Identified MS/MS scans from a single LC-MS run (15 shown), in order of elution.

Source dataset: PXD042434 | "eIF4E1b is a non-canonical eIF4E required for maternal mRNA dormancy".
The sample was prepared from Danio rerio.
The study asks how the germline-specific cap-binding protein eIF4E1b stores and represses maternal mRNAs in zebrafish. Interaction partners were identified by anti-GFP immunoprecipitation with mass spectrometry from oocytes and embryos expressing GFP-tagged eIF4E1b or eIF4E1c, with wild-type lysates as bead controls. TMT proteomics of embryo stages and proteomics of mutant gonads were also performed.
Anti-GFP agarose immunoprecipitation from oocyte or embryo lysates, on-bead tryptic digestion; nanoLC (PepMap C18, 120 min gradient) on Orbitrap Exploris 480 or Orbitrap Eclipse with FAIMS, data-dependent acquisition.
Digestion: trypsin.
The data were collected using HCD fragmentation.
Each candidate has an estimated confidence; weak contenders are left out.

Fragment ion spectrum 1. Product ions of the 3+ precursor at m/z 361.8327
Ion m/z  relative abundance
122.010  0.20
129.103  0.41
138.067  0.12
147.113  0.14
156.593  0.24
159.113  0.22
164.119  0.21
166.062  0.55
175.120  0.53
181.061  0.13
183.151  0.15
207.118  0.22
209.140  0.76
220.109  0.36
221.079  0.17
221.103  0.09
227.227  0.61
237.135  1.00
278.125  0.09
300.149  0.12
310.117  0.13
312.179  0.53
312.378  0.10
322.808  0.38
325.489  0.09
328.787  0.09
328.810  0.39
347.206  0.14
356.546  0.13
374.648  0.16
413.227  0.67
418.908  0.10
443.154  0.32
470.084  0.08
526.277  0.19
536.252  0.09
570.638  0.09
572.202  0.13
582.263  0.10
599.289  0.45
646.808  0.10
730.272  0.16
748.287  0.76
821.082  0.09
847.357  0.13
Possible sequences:
  VHVC[+45.9877]GETHR (0.90)
Marked peaks:
y(1) +R	175.120
y(2) +H	312.179
y(2)(2+)	156.593
y(3) +T	413.227
y(3)(2+)	207.118
y(5) +GE	599.289
y(5)(2+)	300.149
y(6) +C[+45.9877]	748.287
y(6)(2+)	374.648
y(7) +V	847.357
y(8)(3+) +H	328.810
b(2) +VH	237.135
y(5)-NH3	582.263
y(6)-H2O	730.272
a(2)	209.140
internal-HVC[+45.9877]G	443.154

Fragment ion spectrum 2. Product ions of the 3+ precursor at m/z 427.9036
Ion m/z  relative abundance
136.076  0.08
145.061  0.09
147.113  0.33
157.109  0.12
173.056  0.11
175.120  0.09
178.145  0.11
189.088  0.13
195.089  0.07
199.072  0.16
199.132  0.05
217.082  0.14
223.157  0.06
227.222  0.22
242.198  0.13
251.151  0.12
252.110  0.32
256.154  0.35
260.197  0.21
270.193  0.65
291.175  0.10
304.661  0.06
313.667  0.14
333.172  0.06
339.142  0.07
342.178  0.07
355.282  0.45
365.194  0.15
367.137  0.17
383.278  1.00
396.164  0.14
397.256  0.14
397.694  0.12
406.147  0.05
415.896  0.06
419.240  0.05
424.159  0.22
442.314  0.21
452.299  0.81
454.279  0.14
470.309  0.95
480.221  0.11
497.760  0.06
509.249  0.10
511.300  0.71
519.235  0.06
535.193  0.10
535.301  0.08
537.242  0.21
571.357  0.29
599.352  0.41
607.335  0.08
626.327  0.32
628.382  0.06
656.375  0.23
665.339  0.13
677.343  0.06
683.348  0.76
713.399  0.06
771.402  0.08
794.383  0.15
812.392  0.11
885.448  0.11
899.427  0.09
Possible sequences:
  RLISEGDGGHLK (0.99)
Marked peaks:
y(1) +K	147.113
y(2) +L	260.197
y(3) +H	397.256
y(3)(2+)	199.132
y(4) +G	454.279
y(5) +G	511.300
y(5)(2+)	256.154
y(6) +D	626.327
y(6)(2+)	313.667
y(7) +G	683.348
y(7)(2+)	342.178
y(8) +E	812.392
y(9) +S	899.427
b(2) +RL	270.193
b(3) +I	383.278
b(4) +S	470.309
b(5) +E	599.352
b(6) +G	656.375
b(7) +D	771.402
b(9) +GG	885.448
y(6)-H2O(2+)	304.661
y(7)-H2O	665.339
y(7)-H2O(2+)	333.172
y(8)-H2O	794.383
y(8)-H2O(2+)	397.694
b(4)-H2O	452.299
b(5)-H2O(2+)	291.175
a(2)	242.198
a(3)	355.282
a(4)	442.314
a(5)	571.357
a(6)	628.382
internal-GD-CO	145.061
internal-GD	173.056
internal-SE-CO	189.088
internal-GH	195.089
internal-SE-H2O	199.072
internal-SE	217.082
internal-HL-CO	223.157
internal-HL	251.151
internal-GGH	252.110
internal-GGHL	365.194
internal-DGGH	367.137

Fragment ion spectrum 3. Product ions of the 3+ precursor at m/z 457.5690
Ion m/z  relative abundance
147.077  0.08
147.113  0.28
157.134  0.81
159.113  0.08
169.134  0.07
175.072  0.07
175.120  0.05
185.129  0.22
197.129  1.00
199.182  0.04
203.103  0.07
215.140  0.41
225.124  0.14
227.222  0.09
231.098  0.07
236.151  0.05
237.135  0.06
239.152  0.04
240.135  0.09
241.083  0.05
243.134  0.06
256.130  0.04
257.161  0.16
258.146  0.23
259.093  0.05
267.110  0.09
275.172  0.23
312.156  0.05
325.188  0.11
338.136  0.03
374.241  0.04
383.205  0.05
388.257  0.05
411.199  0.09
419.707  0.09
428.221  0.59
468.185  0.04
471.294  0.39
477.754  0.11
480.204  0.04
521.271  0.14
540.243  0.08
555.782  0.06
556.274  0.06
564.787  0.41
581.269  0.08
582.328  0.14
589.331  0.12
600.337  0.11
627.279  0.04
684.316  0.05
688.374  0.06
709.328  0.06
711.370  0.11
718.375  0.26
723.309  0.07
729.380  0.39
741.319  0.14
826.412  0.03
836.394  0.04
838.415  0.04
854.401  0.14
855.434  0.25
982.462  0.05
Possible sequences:
  ELSSVHESNLQK (0.99)
Marked peaks:
y(1) +K	147.113
y(2) +Q	275.172
y(3) +L	388.257
y(5) +SN	589.331
y(6) +E	718.375
y(7) +H	855.434
y(7)(2+)	428.221
y(8)(2+) +V	477.754
y(9)(2+) +S	521.271
y(10)(2+) +S	564.787
b(2) +EL	243.134
y(2)-H2O	257.161
y(2)-NH3	258.146
y(7)-NH3	838.415
y(7)-NH3(2+)	419.707
y(10)-H2O(2+)	555.782
y(10)-NH3(2+)	556.274
b(2)-H2O	225.124
b(3)-H2O	312.156
a(2)	215.140
internal-SSVH	411.199
internal-HESN	468.185

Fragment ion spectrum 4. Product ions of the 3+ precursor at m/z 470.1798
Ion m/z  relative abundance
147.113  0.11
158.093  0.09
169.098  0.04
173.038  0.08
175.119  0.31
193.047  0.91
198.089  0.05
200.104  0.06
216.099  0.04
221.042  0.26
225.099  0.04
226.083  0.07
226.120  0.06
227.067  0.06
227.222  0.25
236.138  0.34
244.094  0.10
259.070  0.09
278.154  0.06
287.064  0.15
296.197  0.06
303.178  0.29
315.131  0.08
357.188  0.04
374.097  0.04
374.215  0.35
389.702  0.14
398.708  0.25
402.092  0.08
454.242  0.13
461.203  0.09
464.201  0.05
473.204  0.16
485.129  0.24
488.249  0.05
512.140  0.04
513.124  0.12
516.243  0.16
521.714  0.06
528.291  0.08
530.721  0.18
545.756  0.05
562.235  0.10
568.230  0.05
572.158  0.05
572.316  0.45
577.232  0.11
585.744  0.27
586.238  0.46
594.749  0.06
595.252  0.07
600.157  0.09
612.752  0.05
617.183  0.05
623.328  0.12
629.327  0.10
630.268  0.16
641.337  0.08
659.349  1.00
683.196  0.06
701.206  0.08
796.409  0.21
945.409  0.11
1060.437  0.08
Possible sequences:
  C[+45.9877]AQDC[+45.9877]HSTPAGAR (0.90)
Marked peaks:
y(1) +R	175.119
y(3) +GA	303.178
y(4) +A	374.215
y(5)(2+) +P	236.138
y(6) +T	572.316
y(7) +S	659.349
y(8) +H	796.409
y(8)(2+)	398.708
y(9) +C[+45.9877]	945.409
y(9)(2+)	473.204
y(10) +D	1060.437
y(10)(2+)	530.721
y(11)(2+) +Q	594.749
y(12)(2+) +A	630.268
b(2) +C[+45.9877]A	221.042
y(1)-NH3	158.093
y(4)-NH3	357.188
y(5)-NH3	454.242
y(7)-H2O	641.337
y(8)-H2O(2+)	389.702
y(9)-H2O(2+)	464.201
y(10)-H2O(2+)	521.714
y(11)-H2O(2+)	585.744
y(11)-NH3(2+)	586.238
a(2)	193.047
internal-PA	169.098
internal-AQ	200.104
internal-QD-CO	216.099
internal-HS	225.099
internal-PAG	226.120
internal-QD	244.094
internal-C[+45.9877]H-CO	259.070
internal-C[+45.9877]H	287.064
internal-AQD	315.131
internal-C[+45.9877]HS	374.097
internal-DC[+45.9877]H	402.092
y(11)(2+) iso1	595.252

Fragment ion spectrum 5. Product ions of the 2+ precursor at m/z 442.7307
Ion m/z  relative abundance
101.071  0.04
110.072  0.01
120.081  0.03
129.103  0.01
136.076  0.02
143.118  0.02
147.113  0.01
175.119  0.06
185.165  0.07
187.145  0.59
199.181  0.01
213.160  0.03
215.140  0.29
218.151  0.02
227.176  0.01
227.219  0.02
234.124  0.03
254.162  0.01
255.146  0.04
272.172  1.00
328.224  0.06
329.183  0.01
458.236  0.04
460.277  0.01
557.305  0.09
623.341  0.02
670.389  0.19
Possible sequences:
  NFYIEAK (0.90)
Marked peaks:
y(1) +K	147.113
y(2) +A	218.151
y(4) +IE	460.277
y(5) +Y	623.341
y(1)-H2O	129.103
y(3)-H2O	329.183
a(2)	234.124
imm(F)	120.081
imm(Y)	136.076
Probable co-eluting peptide: TLLVADPR, charge 2, m/z 442.76; its peaks: y(1) 175.119, b(2) 215.140, y(2) 272.172, b(3) 328.224, y(4) 458.236, y(5) 557.305, y(6) 670.389

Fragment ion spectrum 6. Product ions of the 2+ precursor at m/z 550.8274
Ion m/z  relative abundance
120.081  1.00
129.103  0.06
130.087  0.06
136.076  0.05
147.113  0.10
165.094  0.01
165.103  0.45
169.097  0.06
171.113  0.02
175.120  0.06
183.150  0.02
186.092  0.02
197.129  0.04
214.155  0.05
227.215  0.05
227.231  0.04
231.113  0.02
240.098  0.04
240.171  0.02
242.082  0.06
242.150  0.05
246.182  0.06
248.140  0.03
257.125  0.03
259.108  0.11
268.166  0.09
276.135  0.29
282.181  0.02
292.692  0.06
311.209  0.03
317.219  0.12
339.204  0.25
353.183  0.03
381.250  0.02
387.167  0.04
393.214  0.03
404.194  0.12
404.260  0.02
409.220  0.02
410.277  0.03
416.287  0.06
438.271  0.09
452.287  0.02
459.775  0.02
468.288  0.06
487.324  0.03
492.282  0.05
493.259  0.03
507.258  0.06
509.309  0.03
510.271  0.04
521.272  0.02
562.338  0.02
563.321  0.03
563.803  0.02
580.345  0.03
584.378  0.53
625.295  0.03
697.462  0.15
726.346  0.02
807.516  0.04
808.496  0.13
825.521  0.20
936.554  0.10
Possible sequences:
  FQQLPAVAVK (0.99)
Marked peaks:
y(1) +K	147.113
y(2) +V	246.182
y(3) +A	317.219
y(4) +V	416.287
y(5) +A	487.324
y(6) +P	584.378
y(6)(2+)	292.692
y(7) +L	697.462
y(8) +Q	825.521
b(2) +FQ	276.135
b(3) +Q	404.194
y(1)-H2O	129.103
y(1)-NH3	130.087
y(8)-NH3	808.496
y(9)-NH3	936.554
b(2)-NH3	259.108
b(3)-NH3	387.167
a(2)	248.140
internal-PA	169.097
internal-AV	171.113
internal-QL-CO	214.155
internal-QL	242.150
internal-QQ	257.125
internal-PAV	268.166
internal-LPA	282.181
internal-QLP	339.204
internal-LPAV	381.250
internal-PAVAV	438.271
imm(F)	120.081

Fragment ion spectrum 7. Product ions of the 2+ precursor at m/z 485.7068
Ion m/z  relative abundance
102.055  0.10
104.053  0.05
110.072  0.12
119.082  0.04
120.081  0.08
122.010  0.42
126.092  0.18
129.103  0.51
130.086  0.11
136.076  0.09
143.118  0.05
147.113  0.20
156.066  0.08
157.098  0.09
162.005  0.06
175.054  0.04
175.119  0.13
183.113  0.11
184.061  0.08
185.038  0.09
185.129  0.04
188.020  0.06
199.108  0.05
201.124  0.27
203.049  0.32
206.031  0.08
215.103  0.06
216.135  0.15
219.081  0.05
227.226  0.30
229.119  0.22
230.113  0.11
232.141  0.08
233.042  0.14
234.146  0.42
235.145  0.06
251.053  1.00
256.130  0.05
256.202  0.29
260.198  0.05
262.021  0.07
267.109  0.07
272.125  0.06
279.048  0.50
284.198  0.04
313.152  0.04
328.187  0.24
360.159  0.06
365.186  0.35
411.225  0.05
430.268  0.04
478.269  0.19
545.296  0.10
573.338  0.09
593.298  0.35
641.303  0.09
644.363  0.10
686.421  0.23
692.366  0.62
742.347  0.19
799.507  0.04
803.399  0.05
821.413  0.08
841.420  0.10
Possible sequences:
  C[+45.9877]EVDIMSK (0.90)
Marked peaks:
y(1) +K	147.113
y(2) +S	234.146
y(3) +M	365.186
y(4) +I	478.269
y(5) +D	593.298
y(6) +V	692.366
y(7) +E	821.413
b(2) +C[+45.9877]E	279.048
y(1)-H2O	129.103
y(1)-NH3	130.086
y(2)-H2O	216.135
y(7)-H2O	803.399
a(1)	122.010
a(2)	251.053
internal-EV-CO	201.124
internal-VD	215.103
internal-MS	219.081
internal-EV	229.119
internal-VDI	328.187
internal-DIM	360.159
imm(E)	102.055
imm(M)	104.053

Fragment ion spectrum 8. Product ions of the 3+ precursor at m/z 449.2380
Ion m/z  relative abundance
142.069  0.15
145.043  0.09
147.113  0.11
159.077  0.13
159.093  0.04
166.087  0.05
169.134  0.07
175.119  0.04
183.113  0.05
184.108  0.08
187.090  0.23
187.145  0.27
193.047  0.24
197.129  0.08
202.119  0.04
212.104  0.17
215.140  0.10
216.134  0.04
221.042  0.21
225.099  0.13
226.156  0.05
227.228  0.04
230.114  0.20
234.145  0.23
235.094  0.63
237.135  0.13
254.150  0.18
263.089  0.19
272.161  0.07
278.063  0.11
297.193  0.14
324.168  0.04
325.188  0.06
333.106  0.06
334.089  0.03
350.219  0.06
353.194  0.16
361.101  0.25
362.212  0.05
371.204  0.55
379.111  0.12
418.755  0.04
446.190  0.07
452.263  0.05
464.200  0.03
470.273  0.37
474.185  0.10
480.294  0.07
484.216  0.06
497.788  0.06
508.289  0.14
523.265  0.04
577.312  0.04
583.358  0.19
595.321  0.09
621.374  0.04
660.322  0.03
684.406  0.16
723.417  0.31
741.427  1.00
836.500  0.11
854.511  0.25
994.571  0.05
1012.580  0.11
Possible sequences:
  LC[+45.9877]AGTIGTIVHSK (0.90)
Marked peaks:
y(1) +K	147.113
y(2) +S	234.145
y(3) +H	371.204
y(4) +V	470.273
y(5) +I	583.358
y(6) +T	684.406
y(7) +G	741.427
y(8) +I	854.511
y(10) +GT	1012.580
b(2) +LC[+45.9877]	263.089
y(2)-H2O	216.134
y(3)-H2O	353.194
y(4)-H2O	452.263
y(7)-H2O	723.417
y(7)-H2O(2+)	362.212
y(8)-H2O	836.500
y(8)-H2O(2+)	418.755
y(10)-H2O	994.571
y(10)-H2O(2+)	497.788
b(5)-H2O	474.185
a(2)	235.094
internal-GT	159.077
internal-TI-CO	187.145
internal-C[+45.9877]A-CO	193.047
internal-TI-H2O	197.129
internal-AGT-H2O	212.104
internal-TI	215.140
internal-C[+45.9877]A	221.042
internal-HS	225.099
internal-AGT	230.114
internal-VH	237.135
internal-GTI-H2O	254.150
internal-GTI	272.161
internal-C[+45.9877]AG	278.063
internal-VHS	324.168
internal-IVH	350.219
internal-C[+45.9877]AGT	379.111

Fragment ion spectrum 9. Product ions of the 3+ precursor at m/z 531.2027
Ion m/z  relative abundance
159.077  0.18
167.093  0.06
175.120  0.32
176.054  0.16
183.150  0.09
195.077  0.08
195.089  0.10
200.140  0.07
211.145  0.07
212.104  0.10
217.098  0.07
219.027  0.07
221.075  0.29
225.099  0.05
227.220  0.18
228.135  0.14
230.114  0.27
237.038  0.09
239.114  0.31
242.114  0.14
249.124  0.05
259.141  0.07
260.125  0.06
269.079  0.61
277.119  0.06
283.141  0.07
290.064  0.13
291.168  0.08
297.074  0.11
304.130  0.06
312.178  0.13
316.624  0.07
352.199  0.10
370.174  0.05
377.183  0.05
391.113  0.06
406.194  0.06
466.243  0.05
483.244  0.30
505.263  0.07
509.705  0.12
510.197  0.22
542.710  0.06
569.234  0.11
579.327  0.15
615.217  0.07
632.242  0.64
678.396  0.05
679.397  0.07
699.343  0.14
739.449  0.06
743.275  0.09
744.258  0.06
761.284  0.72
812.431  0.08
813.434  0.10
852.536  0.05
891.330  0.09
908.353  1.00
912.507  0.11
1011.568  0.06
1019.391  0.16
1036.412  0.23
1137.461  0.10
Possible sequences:
  FC[+45.9877]SATQFEC[+45.9877]GNHR (0.90)
Marked peaks:
y(1) +R	175.120
y(2) +H	312.178
y(4) +GN	483.244
y(5) +C[+45.9877]	632.242
y(5)(2+)	316.624
y(6) +E	761.284
y(7) +F	908.353
y(8) +Q	1036.412
y(9) +T	1137.461
y(9)(2+)	569.234
b(2) +FC[+45.9877]	297.074
y(5)-NH3	615.217
y(6)-H2O	743.275
y(6)-NH3	744.258
y(7)-NH3	891.330
y(8)-NH3	1019.391
y(8)-H2O(2+)	509.705
y(8)-NH3(2+)	510.197
a(2)	269.079
internal-SA	159.077
internal-TQ-H2O	212.104
internal-C[+45.9877]S-H2O	219.027
internal-TQ	230.114
internal-C[+45.9877]S	237.038
internal-SAT-H2O	242.114
internal-FE-CO	249.124
internal-SAT	260.125
internal-FE	277.119
internal-TQF	377.183

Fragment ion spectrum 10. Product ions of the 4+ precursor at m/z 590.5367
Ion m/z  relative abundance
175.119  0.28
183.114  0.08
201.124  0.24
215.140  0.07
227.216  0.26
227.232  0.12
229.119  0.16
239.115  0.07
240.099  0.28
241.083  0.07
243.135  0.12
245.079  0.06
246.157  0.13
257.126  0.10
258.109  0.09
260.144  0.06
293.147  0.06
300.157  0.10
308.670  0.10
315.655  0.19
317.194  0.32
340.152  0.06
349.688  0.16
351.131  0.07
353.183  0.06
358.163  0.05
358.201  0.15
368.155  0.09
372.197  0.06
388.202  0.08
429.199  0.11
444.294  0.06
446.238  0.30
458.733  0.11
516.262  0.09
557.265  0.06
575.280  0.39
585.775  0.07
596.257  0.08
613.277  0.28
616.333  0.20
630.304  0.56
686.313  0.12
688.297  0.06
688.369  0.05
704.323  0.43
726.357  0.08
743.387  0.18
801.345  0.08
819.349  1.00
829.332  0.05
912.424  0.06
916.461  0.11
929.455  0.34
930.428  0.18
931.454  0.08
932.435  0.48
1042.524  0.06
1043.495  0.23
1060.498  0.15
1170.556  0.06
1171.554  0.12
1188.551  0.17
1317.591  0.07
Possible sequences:
  KMQQNIADLEQQLDEEEAAR (0.99)
Marked peaks:
y(1) +R	175.119
y(2) +A	246.157
y(3) +A	317.194
y(4) +E	446.238
y(5) +E	575.280
y(6) +E	704.323
y(7) +D	819.349
y(8) +L	932.435
y(9) +Q	1060.498
y(10) +Q	1188.551
y(11) +E	1317.591
b(2) +KM	260.144
b(3) +Q	388.202
b(4) +Q	516.262
b(5) +N	630.304
b(5)(2+)	315.655
b(6) +I	743.387
b(6)(2+)	372.197
b(8) +AD	929.455
y(5)-H2O	557.265
y(6)-H2O	686.313
y(7)-H2O	801.345
y(10)-H2O(2+)	585.775
b(5)-NH3	613.277
b(6)-NH3	726.357
b(8)-NH3	912.424
internal-DL-CO	201.124
internal-LE-CO	215.140
internal-DL	229.119
internal-EQ-H2O	240.099
internal-LE	243.135
internal-DE	245.079
internal-QQ	257.126
internal-EQ	258.109
internal-IAD	300.157
internal-DLE-H2O	340.152
internal-DLE	358.163
internal-ADLE	429.199

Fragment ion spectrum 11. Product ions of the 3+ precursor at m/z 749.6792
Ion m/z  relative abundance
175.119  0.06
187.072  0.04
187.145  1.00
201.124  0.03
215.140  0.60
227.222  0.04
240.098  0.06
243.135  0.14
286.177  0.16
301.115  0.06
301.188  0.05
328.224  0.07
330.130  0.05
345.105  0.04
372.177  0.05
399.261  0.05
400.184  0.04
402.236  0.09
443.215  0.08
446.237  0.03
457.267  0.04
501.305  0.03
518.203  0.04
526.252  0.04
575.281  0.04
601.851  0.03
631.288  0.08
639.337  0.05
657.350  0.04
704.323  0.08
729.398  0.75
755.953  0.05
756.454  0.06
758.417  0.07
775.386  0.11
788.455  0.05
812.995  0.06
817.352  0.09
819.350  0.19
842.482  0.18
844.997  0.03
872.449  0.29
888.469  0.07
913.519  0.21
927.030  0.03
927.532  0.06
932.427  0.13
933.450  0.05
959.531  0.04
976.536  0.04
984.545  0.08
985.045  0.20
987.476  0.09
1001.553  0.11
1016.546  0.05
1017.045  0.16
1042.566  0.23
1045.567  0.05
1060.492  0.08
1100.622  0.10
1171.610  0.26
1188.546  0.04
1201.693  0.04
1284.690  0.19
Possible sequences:
  M(ox)QQNIADLEQQLDEEEAAR (0.90)
Marked peaks:
y(1) +R	175.119
y(4) +EAA	446.237
y(5) +E	575.281
y(6) +E	704.323
y(7) +D	819.350
y(8) +L	932.427
y(9) +Q	1060.492
y(10) +Q	1188.546
b(4)	518.203
b(5) +I	631.288
b(7) +AD	817.352

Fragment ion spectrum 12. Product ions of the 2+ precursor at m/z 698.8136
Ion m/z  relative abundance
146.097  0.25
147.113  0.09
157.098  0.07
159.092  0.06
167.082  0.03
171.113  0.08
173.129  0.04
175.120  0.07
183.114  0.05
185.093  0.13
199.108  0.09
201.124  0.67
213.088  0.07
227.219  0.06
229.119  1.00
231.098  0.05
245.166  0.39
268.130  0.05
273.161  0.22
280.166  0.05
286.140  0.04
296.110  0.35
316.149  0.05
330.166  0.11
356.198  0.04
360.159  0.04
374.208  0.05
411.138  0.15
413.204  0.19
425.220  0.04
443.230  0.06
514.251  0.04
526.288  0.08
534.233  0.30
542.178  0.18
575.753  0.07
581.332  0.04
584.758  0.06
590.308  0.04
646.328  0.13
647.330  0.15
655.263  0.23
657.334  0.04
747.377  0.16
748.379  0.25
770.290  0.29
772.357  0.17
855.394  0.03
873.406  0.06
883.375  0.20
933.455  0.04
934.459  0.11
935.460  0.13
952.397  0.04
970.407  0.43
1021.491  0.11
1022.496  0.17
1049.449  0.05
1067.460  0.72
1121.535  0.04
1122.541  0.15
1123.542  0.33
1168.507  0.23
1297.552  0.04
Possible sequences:
  VETPSLDLMDC[+45.9877]K (0.90)
Marked peaks:
y(1) +K	147.113
y(2) +C[+45.9877]	296.110
y(3) +D	411.138
y(4) +M	542.178
y(5) +L	655.263
y(6) +D	770.290
y(7) +L	883.375
y(8) +S	970.407
y(9) +P	1067.460
y(9)(2+)	534.233
y(10) +T	1168.507
y(10)(2+)	584.758
y(11) +E	1297.552
b(2) +VE	229.119
b(3) +T	330.166
b(5) +PS	514.251
y(8)-H2O	952.397
y(9)-H2O	1049.449
y(10)-H2O(2+)	575.753
a(2)	201.124
internal-PS-CO	157.098
internal-PS-H2O	167.082
internal-TP-CO	171.113
internal-PS	185.093
internal-TP	199.108
internal-ET-H2O	213.088
internal-ET	231.098
internal-TPS-H2O	268.130
internal-TPS	286.140
internal-SLD	316.149
internal-DLM	360.159
internal-PSLD	413.204
internal-PSLDL	526.288
internal-PSLDLM	657.334

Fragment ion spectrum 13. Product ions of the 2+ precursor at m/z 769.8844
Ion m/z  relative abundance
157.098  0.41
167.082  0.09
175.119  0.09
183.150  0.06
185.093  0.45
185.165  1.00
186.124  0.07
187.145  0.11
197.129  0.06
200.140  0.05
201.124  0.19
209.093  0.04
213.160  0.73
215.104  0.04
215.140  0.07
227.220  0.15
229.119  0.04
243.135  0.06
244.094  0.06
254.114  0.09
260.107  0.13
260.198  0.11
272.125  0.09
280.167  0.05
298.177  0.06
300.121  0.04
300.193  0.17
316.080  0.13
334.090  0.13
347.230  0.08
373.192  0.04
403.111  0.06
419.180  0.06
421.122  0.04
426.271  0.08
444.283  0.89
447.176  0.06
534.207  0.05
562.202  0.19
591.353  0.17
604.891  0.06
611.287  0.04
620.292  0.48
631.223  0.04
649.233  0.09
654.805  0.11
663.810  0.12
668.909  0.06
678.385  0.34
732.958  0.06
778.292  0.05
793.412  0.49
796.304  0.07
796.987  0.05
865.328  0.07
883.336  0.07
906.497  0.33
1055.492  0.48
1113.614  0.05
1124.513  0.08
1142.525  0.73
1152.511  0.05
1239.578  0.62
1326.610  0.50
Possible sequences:
  VLSPSC[+45.9877]LDSFPSLK (0.90)
Marked peaks:
y(2) +LK	260.198
y(3) +S	347.230
y(4) +P	444.283
y(5) +F	591.353
y(6) +S	678.385
y(7) +D	793.412
y(8) +L	906.497
y(9) +C[+45.9877]	1055.492
y(10) +S	1142.525
y(11) +P	1239.578
y(11)(2+)	620.292
y(12) +S	1326.610
y(12)(2+)	663.810
b(2) +VL	213.160
b(3) +S	300.193
y(4)-H2O	426.271
y(10)-H2O	1124.513
y(11)-H2O(2+)	611.287
y(12)-H2O(2+)	654.805
a(2)	185.165
internal-SP-CO	157.098
internal-SP-H2O	167.082
internal-SP	185.093
internal-LS	201.124
internal-LD	229.119
internal-SPS-H2O	254.114
internal-SPS	272.125
internal-LSP-H2O	280.167
internal-LSP	298.177
internal-PSC[+45.9877]-H2O	316.080
internal-PSC[+45.9877]	334.090
internal-SPSC[+45.9877]	421.122
internal-PSC[+45.9877]L	447.176
internal-PSC[+45.9877]LD	562.202
internal-PSC[+45.9877]LDS	649.233

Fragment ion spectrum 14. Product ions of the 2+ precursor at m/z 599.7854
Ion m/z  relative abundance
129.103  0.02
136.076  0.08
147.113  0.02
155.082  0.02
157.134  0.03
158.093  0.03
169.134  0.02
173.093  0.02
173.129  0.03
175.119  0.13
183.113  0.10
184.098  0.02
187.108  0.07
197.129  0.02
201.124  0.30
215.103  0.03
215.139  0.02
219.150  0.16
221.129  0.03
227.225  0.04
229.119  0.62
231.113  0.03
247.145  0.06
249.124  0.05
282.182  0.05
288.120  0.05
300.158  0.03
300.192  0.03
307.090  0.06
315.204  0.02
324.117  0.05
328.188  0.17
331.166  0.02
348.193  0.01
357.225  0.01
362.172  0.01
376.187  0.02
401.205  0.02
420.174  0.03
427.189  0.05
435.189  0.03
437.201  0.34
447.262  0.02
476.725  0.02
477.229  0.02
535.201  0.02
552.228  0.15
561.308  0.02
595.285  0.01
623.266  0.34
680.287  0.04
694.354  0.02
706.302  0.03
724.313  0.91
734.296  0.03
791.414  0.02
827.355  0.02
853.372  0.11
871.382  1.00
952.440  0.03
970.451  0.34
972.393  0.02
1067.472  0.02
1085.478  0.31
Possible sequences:
  LDVFTADLC[+45.9877]R (0.90)
Marked peaks:
y(1) +R	175.119
y(2) +C[+45.9877]	324.117
y(3) +L	437.201
y(4) +D	552.228
y(5) +A	623.266
y(6) +T	724.313
y(7) +F	871.382
y(8) +V	970.451
y(9) +D	1085.478
b(2) +LD	229.119
b(3) +V	328.188
y(1)-NH3	158.093
y(2)-NH3	307.090
y(3)-NH3	420.174
y(4)-NH3	535.201
y(6)-H2O	706.302
y(7)-H2O	853.372
y(7)-H2O(2+)	427.189
y(8)-H2O	952.440
y(8)-H2O(2+)	476.725
y(9)-H2O	1067.472
a(2)	201.124
a(3)	300.192
internal-TA-H2O	155.082
internal-TA	173.093
internal-DV-CO	187.108
internal-DV	215.103
internal-VF-CO	219.150
internal-FT-CO	221.129
internal-FT-H2O	231.113
internal-VF	247.145
internal-FT	249.124
internal-TAD	288.120
internal-ADL	300.158
internal-VFT	348.193
internal-DVF	362.172
internal-TADL	401.205
internal-FTAD	435.189
y(8)-H2O(2+) iso1	477.229

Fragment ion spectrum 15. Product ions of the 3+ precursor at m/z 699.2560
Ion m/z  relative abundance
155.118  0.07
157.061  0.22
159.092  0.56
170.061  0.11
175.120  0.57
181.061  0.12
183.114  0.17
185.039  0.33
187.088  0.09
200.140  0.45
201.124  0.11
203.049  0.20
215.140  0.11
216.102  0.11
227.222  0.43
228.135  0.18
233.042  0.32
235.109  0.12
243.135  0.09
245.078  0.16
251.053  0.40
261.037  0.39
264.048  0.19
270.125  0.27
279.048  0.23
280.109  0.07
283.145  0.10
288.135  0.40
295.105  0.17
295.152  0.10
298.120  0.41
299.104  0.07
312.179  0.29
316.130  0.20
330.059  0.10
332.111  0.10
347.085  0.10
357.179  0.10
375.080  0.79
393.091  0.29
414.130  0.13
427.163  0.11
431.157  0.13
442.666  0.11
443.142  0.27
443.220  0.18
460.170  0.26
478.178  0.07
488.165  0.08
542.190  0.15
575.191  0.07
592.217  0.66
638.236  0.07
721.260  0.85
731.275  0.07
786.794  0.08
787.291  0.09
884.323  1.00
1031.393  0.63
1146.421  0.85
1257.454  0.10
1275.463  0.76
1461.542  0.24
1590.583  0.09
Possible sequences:
  EC[+45.9877]NIEWEDFYEC[+45.9877]MHR (0.90)
Marked peaks:
y(1) +R	175.120
y(2) +H	312.179
y(3) +M	443.220
y(4) +C[+45.9877]	592.217
y(5) +E	721.260
y(6) +Y	884.323
y(6)(2+)	442.666
y(7) +F	1031.393
y(8) +D	1146.421
y(9) +E	1275.463
y(9)(2+)	638.236
y(10) +W	1461.542
y(10)(2+)	731.275
y(11) +E	1590.583
b(2) +EC[+45.9877]	279.048
b(3) +N	393.091
y(2)-NH3	295.152
y(4)-NH3	575.191
y(9)-H2O	1257.454
y(11)-H2O(2+)	786.794
y(11)-NH3(2+)	787.291
b(2)-H2O	261.037
b(3)-H2O	375.080
b(4)-H2O	488.165
a(2)	251.053
internal-NI-CO	200.140
internal-IE-CO	215.140
internal-NI	228.135
internal-IE	243.135
internal-ED	245.078
internal-C[+45.9877]N	264.048
internal-EW-CO	288.135
internal-EW-H2O	298.120
internal-EW	316.130
internal-NIE	357.179
internal-WED	431.157
imm(W)	159.092